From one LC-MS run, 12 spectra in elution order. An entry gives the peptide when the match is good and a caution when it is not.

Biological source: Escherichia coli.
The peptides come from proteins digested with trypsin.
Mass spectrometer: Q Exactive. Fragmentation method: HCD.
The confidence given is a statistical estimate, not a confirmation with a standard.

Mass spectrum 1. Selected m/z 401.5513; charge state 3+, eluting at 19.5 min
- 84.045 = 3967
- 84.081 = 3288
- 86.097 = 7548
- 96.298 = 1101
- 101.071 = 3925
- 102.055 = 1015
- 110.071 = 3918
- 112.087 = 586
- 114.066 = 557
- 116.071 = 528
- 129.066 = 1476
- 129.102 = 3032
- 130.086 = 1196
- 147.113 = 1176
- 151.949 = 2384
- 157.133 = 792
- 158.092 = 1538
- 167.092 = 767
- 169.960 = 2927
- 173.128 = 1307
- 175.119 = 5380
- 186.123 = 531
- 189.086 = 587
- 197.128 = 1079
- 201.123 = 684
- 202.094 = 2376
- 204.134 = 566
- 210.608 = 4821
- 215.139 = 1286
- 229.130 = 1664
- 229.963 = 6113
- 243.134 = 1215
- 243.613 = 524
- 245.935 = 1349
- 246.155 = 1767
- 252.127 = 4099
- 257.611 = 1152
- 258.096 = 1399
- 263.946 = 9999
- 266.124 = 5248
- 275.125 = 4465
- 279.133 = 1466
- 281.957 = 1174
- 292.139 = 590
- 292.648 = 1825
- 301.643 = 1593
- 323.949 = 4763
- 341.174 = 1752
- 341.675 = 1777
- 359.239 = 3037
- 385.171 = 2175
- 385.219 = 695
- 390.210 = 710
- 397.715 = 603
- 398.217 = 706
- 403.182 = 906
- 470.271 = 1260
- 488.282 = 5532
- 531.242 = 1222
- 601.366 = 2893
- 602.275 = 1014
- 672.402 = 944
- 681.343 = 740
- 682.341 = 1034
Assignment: HHQQALEIAR (0.99)
Mass error: +0.4 ppm
Peak annotations:
84.045: immonium E-H2O
86.097: immonium L/I
101.071: immonium Q
102.055: immonium E
110.071: immonium H
112.087: immonium R-NH3
158.092: y1-NH3
175.119: y1
202.094: b3^2
215.139: LE-CO internal
229.130: y2-NH3
243.134: LE internal
246.155: y2
257.611: b4-NH3^2
266.124: b4^2
275.125: b2
301.643: b5^2
359.239: y3
385.171: b3-H2O
403.182: b3
470.271: y4-H2O
488.282: y4
531.242: b4
601.366: y5
602.275: b5
672.402: y6

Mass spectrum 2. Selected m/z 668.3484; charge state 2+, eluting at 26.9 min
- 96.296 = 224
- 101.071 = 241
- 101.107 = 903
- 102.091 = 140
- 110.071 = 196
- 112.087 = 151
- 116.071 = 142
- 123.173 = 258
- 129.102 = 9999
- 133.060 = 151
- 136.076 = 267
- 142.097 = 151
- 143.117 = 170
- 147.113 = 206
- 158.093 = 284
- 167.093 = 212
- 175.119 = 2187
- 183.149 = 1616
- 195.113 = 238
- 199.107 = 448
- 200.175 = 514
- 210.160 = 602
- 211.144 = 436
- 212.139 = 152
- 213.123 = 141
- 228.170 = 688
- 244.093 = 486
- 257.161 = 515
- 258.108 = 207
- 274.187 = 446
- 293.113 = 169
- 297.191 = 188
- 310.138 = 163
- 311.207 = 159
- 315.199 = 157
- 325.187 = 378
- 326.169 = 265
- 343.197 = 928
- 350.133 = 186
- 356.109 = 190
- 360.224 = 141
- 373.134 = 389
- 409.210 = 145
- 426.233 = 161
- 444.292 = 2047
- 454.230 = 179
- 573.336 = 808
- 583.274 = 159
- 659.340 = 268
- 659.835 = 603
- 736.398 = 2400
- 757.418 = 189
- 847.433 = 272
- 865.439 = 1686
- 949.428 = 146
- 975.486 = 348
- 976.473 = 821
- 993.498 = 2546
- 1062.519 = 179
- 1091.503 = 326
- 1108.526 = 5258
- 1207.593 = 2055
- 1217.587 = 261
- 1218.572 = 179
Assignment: KVDQEYEGIVR (0.99)
Mass error: -0.6 ppm
Peak annotations:
101.071: immonium Q
101.107: a1
112.087: immonium R-NH3
136.076: immonium Y
158.093: y1-NH3
175.119: y1
200.175: a2
210.160: b2-H2O
211.144: b2-NH3
228.170: b2
244.093: DQ internal
257.161: y2-NH3
258.108: QE internal
274.187: y2
293.113: EY internal
315.199: a3
325.187: b3-H2O
326.169: b3-NH3
343.197: b3
350.133: YEG internal
373.134: DQE internal
444.292: y4
454.230: b4-NH3
573.336: y5
583.274: b5-NH3
659.340: parent-H2O^2
659.835: parent-NH3^2
736.398: y6
847.433: y7-H2O
865.439: y7
949.428: b8
975.486: y8-H2O
976.473: y8-NH3
993.498: y8
1091.503: y9-NH3
1108.526: y9
1207.593: y10

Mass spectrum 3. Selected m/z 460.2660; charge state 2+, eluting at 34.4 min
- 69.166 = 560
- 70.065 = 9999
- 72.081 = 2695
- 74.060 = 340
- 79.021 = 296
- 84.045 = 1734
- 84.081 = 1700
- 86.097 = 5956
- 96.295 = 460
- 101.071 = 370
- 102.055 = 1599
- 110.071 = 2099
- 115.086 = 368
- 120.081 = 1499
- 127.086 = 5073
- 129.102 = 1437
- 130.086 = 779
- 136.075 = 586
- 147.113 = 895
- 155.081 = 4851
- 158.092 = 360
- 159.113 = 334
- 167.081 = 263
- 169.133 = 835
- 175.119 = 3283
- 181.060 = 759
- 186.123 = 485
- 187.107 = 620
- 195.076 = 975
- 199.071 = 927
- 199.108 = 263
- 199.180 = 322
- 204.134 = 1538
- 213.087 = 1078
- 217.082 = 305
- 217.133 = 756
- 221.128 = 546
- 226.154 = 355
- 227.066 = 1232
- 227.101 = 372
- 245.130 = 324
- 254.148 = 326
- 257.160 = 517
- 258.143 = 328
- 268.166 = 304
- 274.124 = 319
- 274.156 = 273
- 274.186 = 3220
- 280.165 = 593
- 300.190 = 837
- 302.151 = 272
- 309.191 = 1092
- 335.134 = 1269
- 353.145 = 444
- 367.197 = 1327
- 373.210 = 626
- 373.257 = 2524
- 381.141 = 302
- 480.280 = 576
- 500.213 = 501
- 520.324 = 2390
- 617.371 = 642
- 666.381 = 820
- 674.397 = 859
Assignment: GPVSVLYGK (0.99)
Mass error: -0.0 ppm
Peak annotations:
70.065: immonium P
72.081: immonium V
84.081: immonium K-NH3
86.097: immonium L/I
127.086: a2
129.102: y1-H2O
130.086: y1-NH3
136.075: immonium Y
147.113: y1
155.081: b2
186.123: y2-H2O
187.107: y2-NH3
204.134: y2
226.154: a3
254.148: b3
300.190: SVL internal
367.197: y3
480.280: y4
666.381: y6

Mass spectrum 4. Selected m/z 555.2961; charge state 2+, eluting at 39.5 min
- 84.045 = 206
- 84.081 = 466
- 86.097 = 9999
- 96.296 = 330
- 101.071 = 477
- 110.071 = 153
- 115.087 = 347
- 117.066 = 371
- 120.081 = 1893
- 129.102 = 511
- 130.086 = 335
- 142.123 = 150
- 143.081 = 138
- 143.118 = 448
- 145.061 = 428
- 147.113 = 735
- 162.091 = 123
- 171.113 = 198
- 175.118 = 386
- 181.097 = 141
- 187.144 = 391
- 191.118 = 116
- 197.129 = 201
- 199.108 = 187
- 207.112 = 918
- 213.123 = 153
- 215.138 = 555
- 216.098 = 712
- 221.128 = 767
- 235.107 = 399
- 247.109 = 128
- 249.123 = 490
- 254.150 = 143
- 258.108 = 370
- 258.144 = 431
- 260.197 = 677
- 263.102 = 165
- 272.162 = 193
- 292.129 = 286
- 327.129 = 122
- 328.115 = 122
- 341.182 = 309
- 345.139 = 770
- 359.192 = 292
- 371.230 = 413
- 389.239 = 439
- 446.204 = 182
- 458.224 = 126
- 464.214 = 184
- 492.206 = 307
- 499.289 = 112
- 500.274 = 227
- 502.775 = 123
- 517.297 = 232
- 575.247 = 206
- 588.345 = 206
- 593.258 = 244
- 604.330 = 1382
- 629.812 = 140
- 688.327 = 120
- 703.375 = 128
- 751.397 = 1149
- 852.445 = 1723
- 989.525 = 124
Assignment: SGITFSQELK (0.99)
Mass error: +1.1 ppm
Peak annotations:
84.045: immonium E-H2O
84.081: immonium K-NH3
86.097: immonium L/I
101.071: immonium Q
117.066: a2
120.081: immonium F
129.102: y1-H2O
130.086: y1-NH3
143.118: GI-CO internal
145.061: b2
147.113: y1
171.113: GI internal
187.144: IT-CO internal
197.129: IT-H2O internal
207.112: FS-CO internal
215.138: IT internal
216.098: SQ internal
221.128: TF-CO internal
235.107: FS internal
249.123: TF internal
254.150: GIT-H2O internal
258.108: QE internal
258.144: b3
260.197: y2
272.162: GIT internal
327.129: SQE-H2O internal
341.182: b4-H2O
345.139: SQE internal
359.192: b4
371.230: y3-H2O
389.239: y3
458.224: SQEL internal
464.214: TFSQ internal
492.206: FSQE internal
499.289: y4-H2O
500.274: y4-NH3
502.775: y9-H2O^2
517.297: y4
604.330: y5
751.397: y6
852.445: y7

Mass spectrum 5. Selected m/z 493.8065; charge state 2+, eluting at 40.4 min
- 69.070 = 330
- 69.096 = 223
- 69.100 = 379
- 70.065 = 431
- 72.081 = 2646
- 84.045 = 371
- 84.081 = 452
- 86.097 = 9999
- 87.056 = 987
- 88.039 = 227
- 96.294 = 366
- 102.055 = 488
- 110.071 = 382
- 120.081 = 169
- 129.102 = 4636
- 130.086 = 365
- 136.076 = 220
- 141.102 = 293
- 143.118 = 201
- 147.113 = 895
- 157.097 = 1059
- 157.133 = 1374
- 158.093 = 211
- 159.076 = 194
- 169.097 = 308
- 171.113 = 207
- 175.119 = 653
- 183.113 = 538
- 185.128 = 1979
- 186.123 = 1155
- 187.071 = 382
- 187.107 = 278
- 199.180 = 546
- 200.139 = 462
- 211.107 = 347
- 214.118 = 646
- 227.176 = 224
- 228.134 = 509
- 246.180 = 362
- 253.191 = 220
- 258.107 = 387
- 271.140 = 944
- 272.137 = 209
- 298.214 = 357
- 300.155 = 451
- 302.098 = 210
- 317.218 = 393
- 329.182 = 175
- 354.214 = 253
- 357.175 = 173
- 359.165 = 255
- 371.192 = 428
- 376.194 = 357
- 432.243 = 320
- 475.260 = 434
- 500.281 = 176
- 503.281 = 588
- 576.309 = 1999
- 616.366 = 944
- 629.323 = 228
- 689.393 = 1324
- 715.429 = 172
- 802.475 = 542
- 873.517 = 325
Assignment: IAILTVSNR (0.90)
Mass error: +6.5 ppm
Peak annotations:
72.081: immonium V
86.097: immonium L/I
87.056: immonium N
157.133: a2
158.093: y1-NH3
169.097: VS-H2O internal
175.119: y1
185.128: b2
187.107: VS internal
199.180: IL-CO internal
227.176: IL internal
272.137: y2-NH3
298.214: b3
359.165: y3-NH3
376.194: y3
475.260: y4
576.309: y5
689.393: y6
802.475: y7
873.517: y8
Probably co-isolated: GVNVLADAVK (2+), giving y1 147.113, b2 157.097, y2 246.180, b3 271.140, y3 317.218, y4 432.243, y5 503.281, y6 616.366

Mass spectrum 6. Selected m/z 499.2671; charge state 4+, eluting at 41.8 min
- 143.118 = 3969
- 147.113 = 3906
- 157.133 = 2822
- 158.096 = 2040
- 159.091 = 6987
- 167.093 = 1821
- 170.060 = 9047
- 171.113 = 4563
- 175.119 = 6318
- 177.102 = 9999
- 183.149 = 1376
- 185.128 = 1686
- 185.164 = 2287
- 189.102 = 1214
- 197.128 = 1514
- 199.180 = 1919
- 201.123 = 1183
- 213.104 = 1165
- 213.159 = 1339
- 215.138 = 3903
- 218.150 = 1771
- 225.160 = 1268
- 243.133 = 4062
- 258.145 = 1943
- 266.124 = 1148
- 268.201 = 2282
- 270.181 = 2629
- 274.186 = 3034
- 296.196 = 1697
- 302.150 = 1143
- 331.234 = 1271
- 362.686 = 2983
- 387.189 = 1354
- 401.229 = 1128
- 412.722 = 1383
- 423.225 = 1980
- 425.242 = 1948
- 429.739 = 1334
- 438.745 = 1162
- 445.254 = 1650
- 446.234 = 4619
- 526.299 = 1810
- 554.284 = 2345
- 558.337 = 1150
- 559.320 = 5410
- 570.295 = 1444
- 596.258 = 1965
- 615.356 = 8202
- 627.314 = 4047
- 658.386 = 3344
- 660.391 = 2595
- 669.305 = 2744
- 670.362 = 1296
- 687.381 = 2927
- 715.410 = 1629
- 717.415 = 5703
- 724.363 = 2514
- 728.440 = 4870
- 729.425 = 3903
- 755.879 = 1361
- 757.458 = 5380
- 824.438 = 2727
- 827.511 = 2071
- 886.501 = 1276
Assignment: WALLKDEQSVHQIAAER (0.90)
Mass error: +0.6 ppm
Peak annotations:
159.091: immonium W
175.119: y1
412.722: y7^2
423.225: y11^3
446.234: y4
559.320: y5
670.362: y6-NH3
687.381: y6
755.879: y13^2
824.438: y7

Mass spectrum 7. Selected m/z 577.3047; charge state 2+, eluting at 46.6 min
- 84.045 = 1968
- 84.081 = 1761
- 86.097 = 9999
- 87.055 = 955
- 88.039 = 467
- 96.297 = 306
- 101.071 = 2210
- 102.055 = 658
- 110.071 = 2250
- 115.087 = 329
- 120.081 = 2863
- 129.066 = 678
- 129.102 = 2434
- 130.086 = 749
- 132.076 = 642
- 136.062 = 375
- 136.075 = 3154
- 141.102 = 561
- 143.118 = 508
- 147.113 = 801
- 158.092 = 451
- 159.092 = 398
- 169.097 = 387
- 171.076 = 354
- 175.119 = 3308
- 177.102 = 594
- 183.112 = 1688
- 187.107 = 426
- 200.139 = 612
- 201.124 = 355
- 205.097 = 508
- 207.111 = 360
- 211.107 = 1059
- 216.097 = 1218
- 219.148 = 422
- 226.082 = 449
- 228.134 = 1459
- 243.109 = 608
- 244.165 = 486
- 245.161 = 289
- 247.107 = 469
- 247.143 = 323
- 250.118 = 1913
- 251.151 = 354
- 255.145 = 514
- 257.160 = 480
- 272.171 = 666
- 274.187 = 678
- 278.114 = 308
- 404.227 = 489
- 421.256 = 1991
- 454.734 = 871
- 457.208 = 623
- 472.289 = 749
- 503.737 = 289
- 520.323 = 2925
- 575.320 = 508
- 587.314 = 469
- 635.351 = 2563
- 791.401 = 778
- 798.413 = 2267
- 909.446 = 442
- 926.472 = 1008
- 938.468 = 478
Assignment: LNQYDVFVR (0.99)
Mass error: +1.8 ppm
Peak annotations:
84.045: immonium Q-NH3
86.097: immonium L/I
87.055: immonium N
88.039: immonium D
101.071: immonium Q
120.081: immonium F
136.075: immonium Y
158.092: y1-NH3
175.119: y1
200.139: a2
211.107: b2-NH3
219.148: VF-CO internal
228.134: b2
243.109: NQ internal
247.143: VF internal
257.160: y2-NH3
274.187: y2
404.227: y3-NH3
421.256: y3
454.734: y7-H2O^2
520.323: y4
635.351: y5
798.413: y6
909.446: y7-NH3
926.472: y7

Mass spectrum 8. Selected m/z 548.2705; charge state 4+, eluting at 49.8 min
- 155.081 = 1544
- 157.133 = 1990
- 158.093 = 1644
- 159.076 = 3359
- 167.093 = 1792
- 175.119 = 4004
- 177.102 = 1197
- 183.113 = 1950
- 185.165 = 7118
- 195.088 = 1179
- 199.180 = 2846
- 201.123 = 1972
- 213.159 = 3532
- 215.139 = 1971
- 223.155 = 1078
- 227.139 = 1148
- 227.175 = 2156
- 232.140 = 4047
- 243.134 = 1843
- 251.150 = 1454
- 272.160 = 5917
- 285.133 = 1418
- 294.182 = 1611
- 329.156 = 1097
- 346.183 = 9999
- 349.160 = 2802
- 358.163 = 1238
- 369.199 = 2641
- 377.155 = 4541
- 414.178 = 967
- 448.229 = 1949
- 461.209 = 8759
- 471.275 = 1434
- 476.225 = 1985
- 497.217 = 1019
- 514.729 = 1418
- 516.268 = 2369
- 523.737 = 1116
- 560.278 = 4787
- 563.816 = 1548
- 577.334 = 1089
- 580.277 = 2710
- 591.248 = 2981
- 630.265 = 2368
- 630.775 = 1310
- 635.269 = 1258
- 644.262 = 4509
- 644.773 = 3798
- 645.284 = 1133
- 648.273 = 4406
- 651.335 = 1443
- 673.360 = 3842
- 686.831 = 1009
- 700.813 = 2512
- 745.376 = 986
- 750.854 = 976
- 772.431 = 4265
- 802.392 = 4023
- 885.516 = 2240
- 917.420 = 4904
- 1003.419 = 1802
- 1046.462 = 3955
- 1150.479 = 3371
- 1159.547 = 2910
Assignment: EAGHVDGPEEFHLVIVDNGR (0.90)
Mass error: +1.3 ppm
Peak annotations:
155.081: GP internal
158.093: y1-NH3
167.093: GH-CO internal
175.119: y1
185.165: LV-CO internal
195.088: GH internal
213.159: LV internal
223.155: HL-CO internal
232.140: y2
251.150: HL internal
285.133: FH internal
329.156: y3-NH3
346.183: y3
377.155: b4-H2O
414.178: EFH internal
461.209: y4
476.225: b5-H2O
560.278: y5
591.248: b6-H2O
648.273: b7-H2O
673.360: y6
700.813: b13-H2O^2
772.431: y7
885.516: y8
1003.419: b10-H2O
1150.479: b11-H2O

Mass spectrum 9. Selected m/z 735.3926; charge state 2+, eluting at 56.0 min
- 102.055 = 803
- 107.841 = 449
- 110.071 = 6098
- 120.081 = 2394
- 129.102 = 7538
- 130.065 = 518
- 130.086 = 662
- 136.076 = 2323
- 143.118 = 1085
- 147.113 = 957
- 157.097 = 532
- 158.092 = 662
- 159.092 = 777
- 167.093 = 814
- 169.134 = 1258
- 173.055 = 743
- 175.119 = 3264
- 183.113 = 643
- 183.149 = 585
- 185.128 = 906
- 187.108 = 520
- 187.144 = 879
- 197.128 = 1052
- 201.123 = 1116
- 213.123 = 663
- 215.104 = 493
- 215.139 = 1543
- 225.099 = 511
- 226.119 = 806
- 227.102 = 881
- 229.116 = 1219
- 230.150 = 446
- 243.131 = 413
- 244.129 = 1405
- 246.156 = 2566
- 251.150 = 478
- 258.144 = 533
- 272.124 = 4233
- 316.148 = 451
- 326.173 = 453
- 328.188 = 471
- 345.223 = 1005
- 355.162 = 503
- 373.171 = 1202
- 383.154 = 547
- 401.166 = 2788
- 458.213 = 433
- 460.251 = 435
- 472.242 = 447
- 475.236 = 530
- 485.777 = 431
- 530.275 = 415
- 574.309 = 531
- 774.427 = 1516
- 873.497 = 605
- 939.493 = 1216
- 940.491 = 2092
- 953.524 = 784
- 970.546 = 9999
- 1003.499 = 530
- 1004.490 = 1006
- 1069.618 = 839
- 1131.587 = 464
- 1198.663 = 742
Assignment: DGVEVPVSLVYHR (0.99)
Mass error: +2.2 ppm
Peak annotations:
102.055: immonium E
110.071: immonium H
129.102: GV-CO internal
136.076: immonium Y
157.097: GV internal
158.092: y1-NH3
169.134: VP-CO internal
173.055: b2
175.119: y1
183.113: SL-H2O internal
187.108: VS internal
197.128: VP internal
201.123: SL internal
229.116: VE internal
244.129: a3
272.124: b3
326.173: EVP internal
328.188: VEV internal
373.171: a4
383.154: b4-H2O
401.166: b4
458.213: y3-NH3
475.236: y3
485.777: y8^2
574.309: y4
774.427: y6
873.497: y7
953.524: y8-NH3
970.546: y8
1069.618: y9
1198.663: y10

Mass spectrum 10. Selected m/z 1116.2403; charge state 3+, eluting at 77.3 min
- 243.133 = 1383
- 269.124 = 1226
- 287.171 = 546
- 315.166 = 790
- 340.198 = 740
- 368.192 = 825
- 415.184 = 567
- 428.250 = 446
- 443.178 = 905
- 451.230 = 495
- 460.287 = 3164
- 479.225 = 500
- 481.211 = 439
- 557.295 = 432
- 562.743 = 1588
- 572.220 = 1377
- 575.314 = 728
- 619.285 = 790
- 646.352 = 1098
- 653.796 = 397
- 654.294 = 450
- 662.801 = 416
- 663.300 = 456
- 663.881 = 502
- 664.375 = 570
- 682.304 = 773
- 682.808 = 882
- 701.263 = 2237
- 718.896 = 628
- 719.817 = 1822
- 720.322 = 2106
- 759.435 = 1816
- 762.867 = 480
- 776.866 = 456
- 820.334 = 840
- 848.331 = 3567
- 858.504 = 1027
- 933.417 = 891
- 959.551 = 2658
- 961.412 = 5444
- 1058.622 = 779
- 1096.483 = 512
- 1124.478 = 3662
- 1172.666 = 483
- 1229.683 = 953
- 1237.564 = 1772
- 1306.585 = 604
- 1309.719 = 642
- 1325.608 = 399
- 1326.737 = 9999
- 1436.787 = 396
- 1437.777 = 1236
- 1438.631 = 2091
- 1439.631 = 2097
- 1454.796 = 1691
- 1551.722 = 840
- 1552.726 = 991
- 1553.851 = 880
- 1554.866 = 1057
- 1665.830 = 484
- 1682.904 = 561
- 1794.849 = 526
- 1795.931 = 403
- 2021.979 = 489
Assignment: [Gln->pyro-Glu]-QHGHEEFIYLSGGILEVQPGNVTVLADTAIR (0.99)
Mass error: -0.1 ppm
Peak annotations:
243.133: LE internal
269.124: PGN internal
315.166: y6-NH3^2
368.192: PGNV internal
415.184: a4
443.178: b4
460.287: y4
481.211: b8^2
562.743: b9^2
572.220: b5
575.314: y5
619.285: b10^2
646.352: y6
653.796: b11-H2O^2
654.294: b11-NH3^2
662.801: b11^2
663.300: b11^2 isotope
682.304: b12-H2O^2
682.808: b12-H2O^2 isotope
701.263: b6
718.896: y14-H2O^2
719.817: b13^2
720.322: b13^2 isotope
759.435: y7
820.334: a7
848.331: b7
858.504: y8
933.417: a8
959.551: y9
961.412: b8
1058.622: y10
1096.483: a9
1124.478: b9
1172.666: y11
1229.683: y12
1237.564: b10
1306.585: b11-H2O
1309.719: y13-NH3
1326.737: y13
1436.787: y14-H2O
1437.777: y14-NH3
1438.631: b13
1439.631: b13 isotope
1454.796: y14
1551.722: b14
1552.726: b14 isotope
1553.851: y15
1554.866: y15 isotope
1682.904: y16

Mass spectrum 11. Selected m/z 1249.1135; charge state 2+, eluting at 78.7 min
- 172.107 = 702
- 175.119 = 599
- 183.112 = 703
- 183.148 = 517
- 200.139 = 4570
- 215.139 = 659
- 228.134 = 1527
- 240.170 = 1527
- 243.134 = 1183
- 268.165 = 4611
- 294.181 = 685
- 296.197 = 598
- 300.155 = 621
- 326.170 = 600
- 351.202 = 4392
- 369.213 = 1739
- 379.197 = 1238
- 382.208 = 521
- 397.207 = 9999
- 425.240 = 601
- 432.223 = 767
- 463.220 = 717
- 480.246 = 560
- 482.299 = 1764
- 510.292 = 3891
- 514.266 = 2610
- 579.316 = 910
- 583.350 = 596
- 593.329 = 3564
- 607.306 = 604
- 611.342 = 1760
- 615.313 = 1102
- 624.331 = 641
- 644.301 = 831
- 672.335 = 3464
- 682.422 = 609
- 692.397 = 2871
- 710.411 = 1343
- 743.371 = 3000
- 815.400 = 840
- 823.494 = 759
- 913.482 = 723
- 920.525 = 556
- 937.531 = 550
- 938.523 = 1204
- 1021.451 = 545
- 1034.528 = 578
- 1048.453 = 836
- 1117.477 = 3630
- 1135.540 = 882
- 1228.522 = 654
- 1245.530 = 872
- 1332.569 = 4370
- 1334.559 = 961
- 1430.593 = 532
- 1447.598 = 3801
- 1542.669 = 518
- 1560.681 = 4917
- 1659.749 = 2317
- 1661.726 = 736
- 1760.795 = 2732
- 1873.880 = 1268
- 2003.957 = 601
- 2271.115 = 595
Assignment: VIITEGAFEGFQAIFTEPDGEAR (0.60); or another sequence or form (0.40)
Peak annotations:
175.119: y1
432.223: y4
644.301: y6
1021.451: y9

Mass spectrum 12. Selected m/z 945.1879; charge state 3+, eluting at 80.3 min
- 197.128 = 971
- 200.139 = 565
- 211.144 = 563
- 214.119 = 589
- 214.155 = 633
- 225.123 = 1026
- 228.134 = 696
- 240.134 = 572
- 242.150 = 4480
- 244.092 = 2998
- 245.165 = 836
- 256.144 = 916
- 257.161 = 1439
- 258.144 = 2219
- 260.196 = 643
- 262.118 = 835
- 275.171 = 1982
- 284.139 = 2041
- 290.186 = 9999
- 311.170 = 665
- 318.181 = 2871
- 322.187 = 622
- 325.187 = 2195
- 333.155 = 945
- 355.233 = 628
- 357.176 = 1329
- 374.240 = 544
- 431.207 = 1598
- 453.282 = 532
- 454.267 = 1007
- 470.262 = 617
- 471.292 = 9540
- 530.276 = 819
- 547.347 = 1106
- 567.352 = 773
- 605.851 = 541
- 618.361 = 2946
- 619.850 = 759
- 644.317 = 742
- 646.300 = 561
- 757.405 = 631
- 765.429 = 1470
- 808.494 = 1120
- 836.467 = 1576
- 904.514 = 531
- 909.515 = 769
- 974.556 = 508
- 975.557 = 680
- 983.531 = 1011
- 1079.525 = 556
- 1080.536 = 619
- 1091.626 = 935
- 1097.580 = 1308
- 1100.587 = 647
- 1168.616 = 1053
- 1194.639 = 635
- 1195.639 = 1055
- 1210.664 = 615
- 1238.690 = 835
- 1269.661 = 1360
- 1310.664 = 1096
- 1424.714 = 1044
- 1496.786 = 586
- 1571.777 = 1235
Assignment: IQLDKPLPWFVNLTANFAFFPVQK (0.99)
Mass error: +1.8 ppm
Peak annotations:
197.128: PV internal
200.139: NL-CO internal
211.144: PL internal
214.119: VN internal
214.155: a2
225.123: b2-NH3
228.134: NL internal
242.150: b2
256.144: PW-CO internal
257.161: y2-H2O
258.144: y2-NH3
262.118: NF internal
275.171: y2
284.139: PW internal
325.187: PVQ internal
333.155: ANF internal
355.233: b3
357.176: QLD internal
374.240: y3
431.207: PWF internal
453.282: y4-H2O
454.267: y4-NH3
470.262: b4
471.292: y4
530.276: PWFV internal
618.361: y5
619.850: b10^2
644.317: PWFVN internal
757.405: PWFVNL internal
765.429: y6
808.494: b7
836.467: y7
983.531: y8
1091.626: b9
1097.580: y9
1168.616: y10
1238.690: b10
1269.661: y11
1496.786: y13